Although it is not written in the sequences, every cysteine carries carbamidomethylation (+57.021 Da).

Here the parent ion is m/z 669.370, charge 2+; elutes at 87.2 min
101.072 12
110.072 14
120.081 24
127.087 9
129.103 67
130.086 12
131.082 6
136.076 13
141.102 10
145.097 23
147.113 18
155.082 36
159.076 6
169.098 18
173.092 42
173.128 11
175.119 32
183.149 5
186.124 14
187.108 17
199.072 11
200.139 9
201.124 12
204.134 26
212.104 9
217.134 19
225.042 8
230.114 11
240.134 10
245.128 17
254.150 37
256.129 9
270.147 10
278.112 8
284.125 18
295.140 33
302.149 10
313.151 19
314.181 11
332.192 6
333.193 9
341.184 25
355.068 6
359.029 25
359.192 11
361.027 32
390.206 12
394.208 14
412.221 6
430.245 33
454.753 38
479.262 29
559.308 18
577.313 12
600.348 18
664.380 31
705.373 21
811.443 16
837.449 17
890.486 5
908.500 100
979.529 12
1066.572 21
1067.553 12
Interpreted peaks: immonium Q at 101.072 | immonium F at 120.081 | y1-H2O at 129.103 | y1-NH3 at 130.086 | int(SA-CO) at 131.082 | int(AP-CO) at 141.102 | a2 at 145.097 | y1 at 147.113 | b2-H2O at 155.082 | int(SA) at 159.076 | int(AP) at 169.098 | b2 at 173.092 | int(TV-CO) at 173.128 | y2-H2O at 186.124 | y2-NH3 at 187.108 | int(TV) at 201.124 | y2 at 204.134 | int(PF-CO) at 217.134 | int(PF) at 245.128 | b3-H2O at 254.150 | int(SAP) at 256.129 | int(PFG) at 302.149 | y3-H2O at 314.181 | y3 at 332.192 | int(FGK) at 333.193 | b4-H2O at 341.184 | b4 at 359.192 | b5-H2O at 412.221 | int(PFGK) at 430.245 | y8²⁺ at 454.753 | y4 at 479.262 | int(PFGKF) at 577.313 | y6 at 664.380 | int(PFGKFQ) at 705.373 | y7 at 811.443 | y8 at 908.500 | y9 at 979.529 | y10 at 1066.572
Assignment: ATVSAPFGKFQGK - 0.90
Modified residues: none
Formula: C62H96N16O17
Calculated mass: 1336.7139 Da
Source protein: Plectin (PLEC, Q15149)
Residues: 3045-3057
Measured neutral mass: 1336.725 Da

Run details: Species of origin: Homo sapiens. Protein cleavage by trypsin. Fragmentation type: HCD.